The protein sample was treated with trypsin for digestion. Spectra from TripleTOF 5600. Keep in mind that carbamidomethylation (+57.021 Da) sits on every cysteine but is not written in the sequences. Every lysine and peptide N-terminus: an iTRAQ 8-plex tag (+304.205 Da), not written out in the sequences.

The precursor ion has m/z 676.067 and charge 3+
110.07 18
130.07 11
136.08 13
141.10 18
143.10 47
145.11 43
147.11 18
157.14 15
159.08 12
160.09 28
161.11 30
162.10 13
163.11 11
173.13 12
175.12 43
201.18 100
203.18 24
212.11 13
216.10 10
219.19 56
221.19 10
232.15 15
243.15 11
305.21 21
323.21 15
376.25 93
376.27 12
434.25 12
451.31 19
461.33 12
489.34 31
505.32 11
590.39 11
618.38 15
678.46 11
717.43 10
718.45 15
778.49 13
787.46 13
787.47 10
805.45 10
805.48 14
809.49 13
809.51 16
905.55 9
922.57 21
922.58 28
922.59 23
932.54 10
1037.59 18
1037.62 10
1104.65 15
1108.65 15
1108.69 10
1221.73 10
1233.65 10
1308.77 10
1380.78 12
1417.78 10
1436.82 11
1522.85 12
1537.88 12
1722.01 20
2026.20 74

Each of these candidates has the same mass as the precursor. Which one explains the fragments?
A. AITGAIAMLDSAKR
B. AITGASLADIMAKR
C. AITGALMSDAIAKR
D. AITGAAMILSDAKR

B, peptide AITGASLADIMAKR. Totals of matched b and y ions: 9 for A, 15 for B, 9 for C and 9 for D.

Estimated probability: 0.99
Ions assigned: 175.12 y1 | 678.46 y3 | 809.49 y4 | 922.58 y5 | 1037.62 y6 | 1108.65 y7 | 1221.73 y8 | 1308.77 y9 | 1436.82 y11 | 1537.88 y12 | 376.25 b1 | 489.34 b2 | 590.39 b3 | 718.45 b5 | 805.48 b6 | 1104.65 b9 | 905.55 y5-17 | 787.46 b6-18 | 461.33 a2 | 2026.20 precursor